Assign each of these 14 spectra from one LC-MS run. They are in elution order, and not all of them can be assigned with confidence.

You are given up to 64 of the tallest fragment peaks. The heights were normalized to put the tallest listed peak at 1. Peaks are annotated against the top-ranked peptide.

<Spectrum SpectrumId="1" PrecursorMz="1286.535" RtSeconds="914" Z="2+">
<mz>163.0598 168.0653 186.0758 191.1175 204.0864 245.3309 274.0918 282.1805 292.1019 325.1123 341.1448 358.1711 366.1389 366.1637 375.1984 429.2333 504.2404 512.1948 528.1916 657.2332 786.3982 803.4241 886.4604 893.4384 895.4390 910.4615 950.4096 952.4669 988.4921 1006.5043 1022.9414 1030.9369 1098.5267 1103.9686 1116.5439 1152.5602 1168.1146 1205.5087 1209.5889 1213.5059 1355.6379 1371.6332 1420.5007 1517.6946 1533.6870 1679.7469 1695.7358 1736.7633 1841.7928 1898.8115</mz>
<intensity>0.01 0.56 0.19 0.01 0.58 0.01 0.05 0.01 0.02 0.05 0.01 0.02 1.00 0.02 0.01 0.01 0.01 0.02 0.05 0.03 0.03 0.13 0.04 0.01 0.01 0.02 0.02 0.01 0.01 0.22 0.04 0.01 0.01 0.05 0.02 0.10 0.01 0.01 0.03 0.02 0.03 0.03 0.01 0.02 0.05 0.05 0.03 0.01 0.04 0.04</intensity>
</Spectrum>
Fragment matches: y3 +NNK (375.1984) | y4 +E (504.2404) | b4 (429.2333) | y3-NH3 (358.1711) | b3-H2O (282.1805) | ox HexNAc-2H2O (168.0653) | ox HexNAc-H2O (186.0758) | ox HexNAc (204.0864) | ox HexHexNAc (366.1389) | ox HexHexNAcFuc (512.1948) | ox Hex2HexNAc (528.1916) | Y0 (803.4241) | Y1 (1006.5043) | Y1+Fuc (1152.5602) | Y2 (1209.5889) | Y2+Fuc (1355.6379) | Y3 (1371.6332) | Y4 (1533.6870) | Y5 (1695.7358)
Putative peptide: LSVENNK, glycosylated (about 1769 Da of glycan, composition uncertain)
How sure: fairly confident

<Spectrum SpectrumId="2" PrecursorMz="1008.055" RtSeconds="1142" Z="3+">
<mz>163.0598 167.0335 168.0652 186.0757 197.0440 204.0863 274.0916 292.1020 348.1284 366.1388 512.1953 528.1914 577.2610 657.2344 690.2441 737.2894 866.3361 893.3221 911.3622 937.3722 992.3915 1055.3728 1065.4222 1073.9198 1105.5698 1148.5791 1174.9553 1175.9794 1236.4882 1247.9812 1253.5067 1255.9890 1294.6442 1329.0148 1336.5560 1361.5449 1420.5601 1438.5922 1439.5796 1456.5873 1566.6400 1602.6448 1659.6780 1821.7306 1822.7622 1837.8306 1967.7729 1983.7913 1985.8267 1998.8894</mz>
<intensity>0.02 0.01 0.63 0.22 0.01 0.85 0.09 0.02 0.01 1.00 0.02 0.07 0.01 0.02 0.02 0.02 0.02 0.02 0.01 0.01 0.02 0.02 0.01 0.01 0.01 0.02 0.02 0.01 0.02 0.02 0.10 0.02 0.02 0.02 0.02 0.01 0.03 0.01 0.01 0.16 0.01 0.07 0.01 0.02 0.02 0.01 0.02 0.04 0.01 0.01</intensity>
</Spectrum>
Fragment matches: y4 (577.2610) | y5 +C[+57.0215] (737.2894) | y6 +E (866.3361) | y7 +A (937.3722) | ox HexNAc-2H2O (168.0652) | ox HexNAc-H2O (186.0757) | ox HexNAc (204.0863) | ox HexHexNAc (366.1388) | ox HexHexNAcFuc (512.1953) | ox Hex2HexNAc (528.1914) | Y3++ (911.3622) | Y4++ (992.3915) | Y0 (1253.5067) | Y1 (1456.5873) | Y1+Fuc (1602.6448) | Y2 (1659.6780) | Y3 (1821.7306) | Y4 (1983.7913)
Putative peptide: NTTAEC[+57.0215]WDEK with an N-glycan of about 1769 Da, composition not settled
How sure: fairly confident

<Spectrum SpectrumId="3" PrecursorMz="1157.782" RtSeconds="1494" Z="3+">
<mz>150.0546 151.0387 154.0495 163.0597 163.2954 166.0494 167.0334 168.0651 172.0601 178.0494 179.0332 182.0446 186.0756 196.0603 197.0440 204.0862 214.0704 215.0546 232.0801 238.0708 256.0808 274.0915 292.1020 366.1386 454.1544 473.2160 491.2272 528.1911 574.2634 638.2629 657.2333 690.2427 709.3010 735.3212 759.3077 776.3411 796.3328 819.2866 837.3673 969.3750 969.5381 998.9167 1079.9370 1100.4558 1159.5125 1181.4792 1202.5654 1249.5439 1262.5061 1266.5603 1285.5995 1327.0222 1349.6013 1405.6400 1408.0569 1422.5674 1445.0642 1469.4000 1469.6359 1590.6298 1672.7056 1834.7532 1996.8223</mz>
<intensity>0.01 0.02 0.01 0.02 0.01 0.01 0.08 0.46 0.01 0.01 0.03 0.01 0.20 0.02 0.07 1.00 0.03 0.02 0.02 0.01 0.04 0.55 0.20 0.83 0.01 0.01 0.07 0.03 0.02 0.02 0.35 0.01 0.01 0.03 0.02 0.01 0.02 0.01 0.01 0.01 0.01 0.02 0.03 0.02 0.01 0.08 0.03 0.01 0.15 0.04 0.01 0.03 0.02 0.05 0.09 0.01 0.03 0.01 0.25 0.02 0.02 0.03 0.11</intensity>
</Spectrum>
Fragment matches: y4 (491.2272) | y5 +M[+15.9949] (638.2629) | y6 +A (709.3010) | y7 +S (796.3328) | b7 (776.3411) | y4-H2O (473.2160) | y5-CH4SO (574.2634) | b7-NH3 (759.3077) | ox HexNAc-2H2O (168.0651) | ox HexNAc-H2O (186.0756) | ox HexNAc (204.0862) | ox NeuAc-H2O (274.0915) | ox NeuAc (292.1020) | ox HexHexNAc (366.1386) | ox Hex2HexNAc (528.1911) | ox HexHexNAcNeuAc (657.2333) | Y1++ (735.3212) | Y4++ (998.9167) | Y5++ (1079.9370) | Y0 (1266.5603) | Y1 (1469.6359) | Y2 (1672.7056) | Y4 (1996.8223)
Putative peptide: LGN[+2204.7724]WSAM[+15.9949]PSC[+57.0215]K
How sure: fairly confident
Share of listed intensity explained: 79%
Order not fixed by the main ion series: L1-W4, P8-K11

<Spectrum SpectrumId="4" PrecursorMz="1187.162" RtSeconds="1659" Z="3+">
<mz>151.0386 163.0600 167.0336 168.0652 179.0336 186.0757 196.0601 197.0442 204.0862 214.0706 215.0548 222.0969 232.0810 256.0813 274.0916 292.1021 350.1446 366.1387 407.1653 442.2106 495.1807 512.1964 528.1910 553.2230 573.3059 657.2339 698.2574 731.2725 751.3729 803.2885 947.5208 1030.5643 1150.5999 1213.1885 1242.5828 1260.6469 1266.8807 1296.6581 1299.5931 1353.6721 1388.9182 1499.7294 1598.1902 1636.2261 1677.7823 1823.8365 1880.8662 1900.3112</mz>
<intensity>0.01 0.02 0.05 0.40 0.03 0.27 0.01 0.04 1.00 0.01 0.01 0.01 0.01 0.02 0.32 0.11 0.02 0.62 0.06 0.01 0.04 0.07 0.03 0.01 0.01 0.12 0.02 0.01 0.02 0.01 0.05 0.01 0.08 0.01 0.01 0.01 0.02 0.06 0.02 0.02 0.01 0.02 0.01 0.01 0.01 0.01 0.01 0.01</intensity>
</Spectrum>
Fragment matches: -
Putative peptide: no confident match

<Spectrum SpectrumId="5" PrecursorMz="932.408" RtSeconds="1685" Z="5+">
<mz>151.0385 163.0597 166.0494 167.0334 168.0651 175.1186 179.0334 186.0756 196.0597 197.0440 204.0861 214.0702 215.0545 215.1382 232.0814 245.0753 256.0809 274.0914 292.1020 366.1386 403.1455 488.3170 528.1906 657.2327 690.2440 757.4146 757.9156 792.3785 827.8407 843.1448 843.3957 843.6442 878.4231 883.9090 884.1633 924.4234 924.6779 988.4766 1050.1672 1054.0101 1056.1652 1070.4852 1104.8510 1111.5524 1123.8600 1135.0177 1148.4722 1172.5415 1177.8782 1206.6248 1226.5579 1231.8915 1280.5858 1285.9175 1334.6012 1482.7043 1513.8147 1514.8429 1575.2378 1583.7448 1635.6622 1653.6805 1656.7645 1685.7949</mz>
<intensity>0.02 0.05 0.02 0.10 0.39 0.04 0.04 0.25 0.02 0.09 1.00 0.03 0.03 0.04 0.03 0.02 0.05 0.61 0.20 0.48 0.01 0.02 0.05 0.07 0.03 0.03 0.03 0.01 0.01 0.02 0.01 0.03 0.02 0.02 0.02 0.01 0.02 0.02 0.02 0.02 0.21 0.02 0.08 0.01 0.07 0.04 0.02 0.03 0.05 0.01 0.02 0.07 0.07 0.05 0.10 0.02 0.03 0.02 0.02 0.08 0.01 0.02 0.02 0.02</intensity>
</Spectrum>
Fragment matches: y1 +R (175.1186) | y4 +TVL (488.3170) | b2 +DE (245.0753) | b4 +GT (403.1455) | b10 (1148.4722) | b15 (1653.6805) | b15-H2O (1635.6622) | b24-NH3++ (1280.5858) | ox HexNAc-2H2O (168.0651) | ox HexNAc-H2O (186.0756) | ox HexNAc (204.0861) | ox NeuAc-H2O (274.0914) | ox NeuAc (292.1020) | ox HexHexNAc (366.1386) | ox Hex2HexNAc (528.1906) | ox HexHexNAcNeuAc (657.2327) | Y1++++ (792.3785) | Y2++++ (843.1448) | Y0+++ (988.4766) | Y1+++ (1056.1652) | Y1+Fuc+++ (1104.8510) | Y2+++ (1123.8600) | Y2+Fuc+++ (1172.5415) | Y3+++ (1177.8782) | Y4+++ (1231.8915) | Y5+++ (1285.9175) | Y1++ (1583.7448) | Y1+Fuc++ (1656.7645) | Y2++++ isotope (843.3957) | Y2++++ 2nd isotope (843.6442)
Putative peptide: DEGTYTC[+57.0215]ALHHSGHSPPISSQN[+1694.6027]VTVLR
How sure: fairly confident
Share of listed intensity explained: 79%
Order not fixed by the main ion series: D1-E2, G3-T4, Y5-H10, H11-S15, P16-V23, T24-L26

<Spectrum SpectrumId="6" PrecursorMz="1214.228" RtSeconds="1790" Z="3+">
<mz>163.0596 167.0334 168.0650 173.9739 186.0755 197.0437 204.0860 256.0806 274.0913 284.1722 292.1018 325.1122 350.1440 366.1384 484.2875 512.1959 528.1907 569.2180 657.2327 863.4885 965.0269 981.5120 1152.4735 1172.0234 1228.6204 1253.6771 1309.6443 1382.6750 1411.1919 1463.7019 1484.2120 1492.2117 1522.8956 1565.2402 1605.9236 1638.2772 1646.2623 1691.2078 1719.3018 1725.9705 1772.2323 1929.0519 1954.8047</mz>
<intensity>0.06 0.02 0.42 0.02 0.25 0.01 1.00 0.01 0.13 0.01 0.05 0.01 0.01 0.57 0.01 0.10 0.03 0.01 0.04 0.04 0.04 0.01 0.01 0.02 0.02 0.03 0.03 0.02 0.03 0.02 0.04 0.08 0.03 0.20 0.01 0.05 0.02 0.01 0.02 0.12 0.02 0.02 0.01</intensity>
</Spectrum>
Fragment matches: -
Putative peptide: no confident match

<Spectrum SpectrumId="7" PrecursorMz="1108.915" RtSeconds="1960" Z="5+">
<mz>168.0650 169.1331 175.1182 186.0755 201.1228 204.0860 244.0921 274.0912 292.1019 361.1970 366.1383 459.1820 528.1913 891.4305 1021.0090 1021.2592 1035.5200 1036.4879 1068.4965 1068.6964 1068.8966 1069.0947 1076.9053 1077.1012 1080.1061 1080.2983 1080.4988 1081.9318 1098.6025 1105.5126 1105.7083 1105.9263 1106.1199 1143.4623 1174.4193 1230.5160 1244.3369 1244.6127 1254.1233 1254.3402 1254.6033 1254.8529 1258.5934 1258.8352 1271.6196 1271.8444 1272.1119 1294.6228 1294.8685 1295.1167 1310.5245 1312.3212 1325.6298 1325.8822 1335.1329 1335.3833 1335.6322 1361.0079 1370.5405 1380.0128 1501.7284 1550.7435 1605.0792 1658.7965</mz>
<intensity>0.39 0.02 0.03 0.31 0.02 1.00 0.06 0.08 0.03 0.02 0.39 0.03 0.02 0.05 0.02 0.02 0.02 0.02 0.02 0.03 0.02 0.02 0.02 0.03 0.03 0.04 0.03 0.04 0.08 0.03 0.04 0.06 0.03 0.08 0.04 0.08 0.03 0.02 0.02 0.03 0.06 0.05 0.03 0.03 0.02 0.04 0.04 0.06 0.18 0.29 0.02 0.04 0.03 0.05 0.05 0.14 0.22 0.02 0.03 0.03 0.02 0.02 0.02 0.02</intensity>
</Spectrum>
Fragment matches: -
Putative peptide: no peptide assigned

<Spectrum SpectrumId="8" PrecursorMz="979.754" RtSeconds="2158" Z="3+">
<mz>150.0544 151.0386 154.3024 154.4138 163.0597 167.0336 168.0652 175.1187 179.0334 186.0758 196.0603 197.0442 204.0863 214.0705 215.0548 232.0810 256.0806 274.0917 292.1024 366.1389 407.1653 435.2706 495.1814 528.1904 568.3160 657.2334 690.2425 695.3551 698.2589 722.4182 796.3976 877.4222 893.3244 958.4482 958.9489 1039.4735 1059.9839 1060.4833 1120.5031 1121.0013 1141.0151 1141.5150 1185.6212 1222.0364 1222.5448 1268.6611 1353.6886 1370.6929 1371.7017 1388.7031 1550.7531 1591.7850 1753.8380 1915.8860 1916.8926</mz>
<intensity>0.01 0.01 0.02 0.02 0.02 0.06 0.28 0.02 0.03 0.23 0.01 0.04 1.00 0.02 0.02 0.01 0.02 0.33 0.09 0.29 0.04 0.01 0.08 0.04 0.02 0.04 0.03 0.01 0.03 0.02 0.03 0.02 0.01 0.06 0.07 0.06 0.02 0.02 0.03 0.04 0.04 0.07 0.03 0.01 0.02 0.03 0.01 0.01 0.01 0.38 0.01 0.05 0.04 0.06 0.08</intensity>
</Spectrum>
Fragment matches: y1 +R (175.1187) | y3 +LF (435.2706) | y6 +TSV (722.4182) | ox HexNAc-2H2O (168.0652) | ox HexNAc-H2O (186.0758) | ox HexNAc (204.0863) | ox NeuAc-H2O (274.0917) | ox NeuAc (292.1024) | ox HexHexNAc (366.1389) | ox Hex2HexNAc (528.1904) | ox HexHexNAcNeuAc (657.2334) | Y2++ (796.3976) | Y3++ (877.4222) | Y4++ (958.4482) | Y5++ (1039.4735) | Y0 (1185.6212) | Y1 (1388.7031) | Y2 (1591.7850) | Y3 (1753.8380) | Y4 (1915.8860) | Y4++ isotope (958.9489) | Y4 isotope (1916.8926)
Putative peptide: SYN[+1751.6242]VTSVLFR
How sure: fairly confident
Share of listed intensity explained: 80%
Order not fixed by the main ion series: S1-V4, T5-V7, L8-F9

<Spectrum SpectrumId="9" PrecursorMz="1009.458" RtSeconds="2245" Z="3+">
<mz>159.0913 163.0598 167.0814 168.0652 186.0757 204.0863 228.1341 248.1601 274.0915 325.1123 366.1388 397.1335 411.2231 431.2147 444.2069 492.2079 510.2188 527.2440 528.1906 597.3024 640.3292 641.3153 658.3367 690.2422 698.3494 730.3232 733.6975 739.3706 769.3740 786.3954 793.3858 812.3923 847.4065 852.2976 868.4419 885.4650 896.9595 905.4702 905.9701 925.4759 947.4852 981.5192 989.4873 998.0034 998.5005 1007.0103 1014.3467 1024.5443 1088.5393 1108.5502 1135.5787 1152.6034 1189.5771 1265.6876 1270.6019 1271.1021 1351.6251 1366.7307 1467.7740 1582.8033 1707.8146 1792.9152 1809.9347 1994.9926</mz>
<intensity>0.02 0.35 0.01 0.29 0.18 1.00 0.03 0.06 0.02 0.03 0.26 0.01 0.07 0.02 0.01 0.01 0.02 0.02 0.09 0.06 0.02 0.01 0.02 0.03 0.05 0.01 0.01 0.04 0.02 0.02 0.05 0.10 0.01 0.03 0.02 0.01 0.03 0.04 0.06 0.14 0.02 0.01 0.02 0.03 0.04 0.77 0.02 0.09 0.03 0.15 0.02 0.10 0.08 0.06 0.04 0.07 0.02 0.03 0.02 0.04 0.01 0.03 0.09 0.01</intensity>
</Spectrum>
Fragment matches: y2 +TK (248.1601) | y3 +Y (411.2231) | y4 +W (597.3024) | y5 +T (698.3494) | y6 +N (812.3923) | y7 +L (925.4759) | y8 +V (1024.5443) | y9 +Q (1152.6034) | y10 +L (1265.6876) | y11 +T (1366.7307) | y12 +T (1467.7740) | y13 +D (1582.8033) | b2 +LN (228.1341) | b4 +DT (444.2069) | b6 +TL (658.3367) | b7 +Q (786.3954) | b8 +V (885.4650) | y9-NH3 (1135.5787) | b5-H2O (527.2440) | b6-H2O (640.3292) | b6-NH3 (641.3153) | b7-NH3 (769.3740) | b8-NH3 (868.4419) | b9-NH3 (981.5192) | ox HexNAc-2H2O (168.0652) | ox HexNAc-H2O (186.0757) | ox HexNAc (204.0863) | ox HexHexNAc (366.1388) | ox Hex2HexNAc (528.1906) | Y2+++ (739.3706) | Y3+++ (793.3858) | Y4+++ (847.4065) | Y0++ (905.4702) | Y1++ (1007.0103) | Y2++ (1108.5502) | Y3++ (1189.5771) | Y4++ (1270.6019) | Y5++ (1351.6251) | Y0 (1809.9347) | internal-DTTL (431.2147) | imm(W) (159.0913) | Y0++ isotope (905.9701) | Y4++ isotope (1271.1021)
Putative peptide: LN[+1216.4229]DTTLQVLNTWYTK
How sure: fairly confident
Share of listed intensity explained: 85%
Order not fixed by the main ion series: L1-N2, T14-K15

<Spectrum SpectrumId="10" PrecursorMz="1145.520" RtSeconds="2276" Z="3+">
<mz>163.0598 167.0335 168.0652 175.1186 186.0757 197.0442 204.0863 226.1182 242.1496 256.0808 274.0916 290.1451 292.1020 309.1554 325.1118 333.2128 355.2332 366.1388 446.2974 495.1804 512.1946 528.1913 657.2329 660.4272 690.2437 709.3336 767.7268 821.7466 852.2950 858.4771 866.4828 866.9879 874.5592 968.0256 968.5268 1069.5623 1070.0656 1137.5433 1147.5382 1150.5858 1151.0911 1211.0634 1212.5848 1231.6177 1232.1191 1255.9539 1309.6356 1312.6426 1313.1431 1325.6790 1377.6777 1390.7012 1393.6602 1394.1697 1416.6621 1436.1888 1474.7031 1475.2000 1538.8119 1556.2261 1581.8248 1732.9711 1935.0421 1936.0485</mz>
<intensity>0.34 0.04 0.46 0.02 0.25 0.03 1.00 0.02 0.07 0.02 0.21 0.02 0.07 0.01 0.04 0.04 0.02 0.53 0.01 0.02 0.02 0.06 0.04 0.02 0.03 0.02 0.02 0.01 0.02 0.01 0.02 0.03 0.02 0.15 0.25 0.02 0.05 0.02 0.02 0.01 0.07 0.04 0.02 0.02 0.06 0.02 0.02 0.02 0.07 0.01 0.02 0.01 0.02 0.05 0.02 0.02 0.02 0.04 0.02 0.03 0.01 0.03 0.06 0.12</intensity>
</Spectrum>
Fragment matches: y3 +SVK (333.2128) | y4 +L (446.2974) | y6 +TL (660.4272) | y8 +TL (874.5592) | b2 +LQ (242.1496) | b3 +L (355.2332) | ox HexNAc-2H2O (168.0652) | ox HexNAc-H2O (186.0757) | ox HexNAc (204.0863) | ox HexHexNAc (366.1388) | ox Hex2HexNAc (528.1913) | Y0++ (866.4828) | Y1++ (968.0256) | Y2++ (1069.5623) | Y3++ (1150.5858) | Y4++ (1231.6177) | Y5++ (1312.6426) | Y1 (1935.0421) | Y0++ isotope (866.9879) | Y1++ isotope (968.5268) | Y2++ isotope (1070.0656) | Y4++ isotope (1232.1191) | Y1 isotope (1936.0485)
Putative peptide: LQLSNGNMTLTLLSVK carrying about 1703 Da of N-glycan of unsettled composition
How sure: fairly confident

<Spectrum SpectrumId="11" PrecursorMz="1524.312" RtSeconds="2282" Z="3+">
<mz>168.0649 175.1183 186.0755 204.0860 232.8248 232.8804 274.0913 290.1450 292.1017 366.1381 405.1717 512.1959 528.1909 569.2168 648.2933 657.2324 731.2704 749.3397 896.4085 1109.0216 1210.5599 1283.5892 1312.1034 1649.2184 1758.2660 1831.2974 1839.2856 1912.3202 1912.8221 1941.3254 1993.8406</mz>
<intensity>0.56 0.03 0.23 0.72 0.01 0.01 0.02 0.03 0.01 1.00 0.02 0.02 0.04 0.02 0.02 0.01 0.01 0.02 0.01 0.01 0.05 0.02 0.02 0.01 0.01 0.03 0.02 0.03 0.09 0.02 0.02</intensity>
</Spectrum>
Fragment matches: y1 +R (175.1183) | y2 +D (290.1450) | y3 +D (405.1717) | y6 +GSV (648.2933) | y7 +T (749.3397) | y8 +F (896.4085) | ox HexNAc-2H2O (168.0649) | ox HexNAc-H2O (186.0755) | ox HexNAc (204.0860) | ox HexHexNAc (366.1381) | ox Hex2HexNAc (528.1909) | Y0++ (1109.0216) | Y1++ (1210.5599) | Y2++ (1312.1034)
Putative peptide: SLGSGGSVSQLFSNFTGSVDDR plus an N-glycan near 2353 Da; its composition is open, taking the precursor as the M+1 isotope peak
How sure: fairly confident

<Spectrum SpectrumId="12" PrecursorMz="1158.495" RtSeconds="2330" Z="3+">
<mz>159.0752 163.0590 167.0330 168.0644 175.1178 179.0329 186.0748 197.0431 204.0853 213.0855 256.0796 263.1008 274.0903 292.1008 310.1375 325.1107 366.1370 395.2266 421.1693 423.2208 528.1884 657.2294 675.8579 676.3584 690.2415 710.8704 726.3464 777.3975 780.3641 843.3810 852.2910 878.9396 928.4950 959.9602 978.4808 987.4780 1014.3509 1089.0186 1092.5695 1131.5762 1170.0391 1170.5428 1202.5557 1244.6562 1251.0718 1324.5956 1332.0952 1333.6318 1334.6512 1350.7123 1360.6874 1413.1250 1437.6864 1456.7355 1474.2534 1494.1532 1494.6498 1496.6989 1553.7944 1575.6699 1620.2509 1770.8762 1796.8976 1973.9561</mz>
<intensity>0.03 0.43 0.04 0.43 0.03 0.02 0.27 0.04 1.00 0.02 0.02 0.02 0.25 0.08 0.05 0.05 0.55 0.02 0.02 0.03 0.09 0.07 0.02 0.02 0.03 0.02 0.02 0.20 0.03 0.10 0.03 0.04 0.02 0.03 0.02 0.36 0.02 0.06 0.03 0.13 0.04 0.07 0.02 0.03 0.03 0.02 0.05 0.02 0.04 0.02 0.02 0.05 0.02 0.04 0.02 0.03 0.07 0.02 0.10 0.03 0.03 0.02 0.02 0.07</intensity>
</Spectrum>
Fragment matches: y1 +R (175.1178) | y8 (928.4950) | y12 (1350.7123) | y12++ (675.8579) | b2 +SA (159.0752) | b4 +FD (421.1693) | b8 (843.3810) | ox HexNAc-2H2O (168.0644) | ox HexNAc-H2O (186.0748) | ox HexNAc (204.0853) | ox HexHexNAc (366.1370) | ox Hex2HexNAc (528.1884) | Y2+++ (726.3464) | Y3+++ (780.3641) | Y1++ (987.4780) | Y2++ (1089.0186) | Y3++ (1170.0391) | Y4++ (1251.0718) | Y5++ (1332.0952) | Y0 (1770.8762) | Y1 (1973.9561) | internal-DP (213.0855) | internal-FD (263.1008) | internal-DPP (310.1375) | internal-PPDI (423.2208) | y12++ isotope (676.3584) | Y3++ isotope (1170.5428)
Putative peptide: SAFDPPDIPVC[+57.0215]LLGNR with an N-glycan of about 1703 Da, composition not settled
How sure: fairly confident

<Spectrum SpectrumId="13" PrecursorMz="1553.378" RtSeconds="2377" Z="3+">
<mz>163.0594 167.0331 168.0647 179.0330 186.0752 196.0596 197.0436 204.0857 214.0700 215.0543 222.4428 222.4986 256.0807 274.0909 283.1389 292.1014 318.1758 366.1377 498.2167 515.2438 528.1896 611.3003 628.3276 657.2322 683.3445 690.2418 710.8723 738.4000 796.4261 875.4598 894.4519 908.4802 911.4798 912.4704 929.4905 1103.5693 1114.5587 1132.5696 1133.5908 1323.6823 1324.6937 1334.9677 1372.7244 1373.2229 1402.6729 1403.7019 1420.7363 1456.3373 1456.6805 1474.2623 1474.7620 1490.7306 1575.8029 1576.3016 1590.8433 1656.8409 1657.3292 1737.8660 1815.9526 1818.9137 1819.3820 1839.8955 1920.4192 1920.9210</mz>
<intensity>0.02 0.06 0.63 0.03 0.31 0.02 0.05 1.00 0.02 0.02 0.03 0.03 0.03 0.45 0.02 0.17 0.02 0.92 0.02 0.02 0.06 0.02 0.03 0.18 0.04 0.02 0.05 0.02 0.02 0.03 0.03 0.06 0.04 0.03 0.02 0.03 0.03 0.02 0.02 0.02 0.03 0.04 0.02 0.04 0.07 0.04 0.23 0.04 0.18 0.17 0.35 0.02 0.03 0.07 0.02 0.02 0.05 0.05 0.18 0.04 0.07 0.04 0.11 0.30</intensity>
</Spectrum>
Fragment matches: y3 +GNK (318.1758) | y6 +HLD (683.3445) | y7 +L (796.4261) | y12 (1323.6823) | y13 +P (1420.7363) | y13++ (710.8723) | y15 +GL (1590.8433) | y17 +PQ (1815.9526) | y17++ (908.4802) | b5 (515.2438) | b6 +I (628.3276) | b9 +TSI (929.4905) | b13 (1324.6937) | y13-NH3 (1403.7019) | b5-NH3 (498.2167) | b6-NH3 (611.3003) | b9-H2O (911.4798) | b9-NH3 (912.4704) | ox HexNAc-2H2O (168.0647) | ox HexNAc-H2O (186.0752) | ox HexNAc (204.0857) | ox NeuAc-H2O (274.0909) | ox NeuAc (292.1014) | ox HexHexNAc (366.1377) | ox Hex2HexNAc (528.1896) | ox HexHexNAcNeuAc (657.2322) | Y0++ (1372.7244) | Y1++ (1474.2623) | Y2++ (1575.8029) | Y4++ (1737.8660) | internal-PQG (283.1389) | Y0++ isotope (1373.2229) | Y1++ isotope (1474.7620) | Y2++ isotope (1576.3016)
Putative peptide: IADTN[+1913.6770]ITSIPQGLPPSLTELHLDGNK
How sure: fairly confident
Share of listed intensity explained: 78%
Order not fixed by the main ion series: I1-N5, T7-I9, P10-Q11, G12-L13, P15-E19, H21-D23, G24-K26

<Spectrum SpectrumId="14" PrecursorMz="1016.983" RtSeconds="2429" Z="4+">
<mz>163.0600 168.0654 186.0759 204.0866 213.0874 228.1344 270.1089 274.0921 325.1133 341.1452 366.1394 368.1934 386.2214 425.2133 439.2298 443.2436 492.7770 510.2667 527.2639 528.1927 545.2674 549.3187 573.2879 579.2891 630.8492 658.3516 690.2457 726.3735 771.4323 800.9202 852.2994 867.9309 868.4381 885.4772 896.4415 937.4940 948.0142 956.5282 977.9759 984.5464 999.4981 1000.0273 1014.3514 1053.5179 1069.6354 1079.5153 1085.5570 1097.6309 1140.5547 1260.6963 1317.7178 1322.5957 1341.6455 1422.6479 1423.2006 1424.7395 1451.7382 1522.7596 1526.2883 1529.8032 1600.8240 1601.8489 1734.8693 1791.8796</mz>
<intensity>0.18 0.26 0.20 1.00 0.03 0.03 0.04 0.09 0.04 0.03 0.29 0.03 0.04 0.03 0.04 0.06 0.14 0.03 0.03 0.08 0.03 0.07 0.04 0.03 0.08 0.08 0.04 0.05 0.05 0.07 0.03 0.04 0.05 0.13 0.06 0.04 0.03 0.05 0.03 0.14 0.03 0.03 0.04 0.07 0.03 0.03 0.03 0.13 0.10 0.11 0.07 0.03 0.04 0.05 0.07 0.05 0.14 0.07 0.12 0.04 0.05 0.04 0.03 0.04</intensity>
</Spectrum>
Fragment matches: y3 +SYR (425.2133) | b5 (545.2674) | b6 +I (658.3516) | b7 +L (771.4323) | b7++ (386.2214) | b8 +N (885.4772) | b8++ (443.2436) | b9 +V (984.5464) | b9++ (492.7770) | b10 +L (1097.6309) | b10++ (549.3187) | b11 +Y (1260.6963) | b11++ (630.8492) | b12 +G (1317.7178) | b14 +PD (1529.8032) | b15 +A (1600.8240) | b15++ (800.9202) | b19++ (1000.0273) | y6-H2O++ (368.1934) | a10 (1069.6354) | ox HexNAc-2H2O (168.0654) | ox HexNAc-H2O (186.0759) | ox HexNAc (204.0866) | ox HexHexNAc (366.1394) | ox Hex2HexNAc (528.1927) | Y2+++ (1085.5570) | Y0++ (1424.7395) | Y1++ (1526.2883) | internal-PD (213.0874) | internal-LN (228.1344) | internal-GPD (270.1089) | internal-GPDA (341.1452)
Putative peptide: RSDSVILNVLYGPDAPTISPLNTSYR with an N-glycan of about 1216 Da, composition not settled
How sure: fairly confident

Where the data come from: Protease for the digest: trypsin. Ion dissociation was performed by HCD.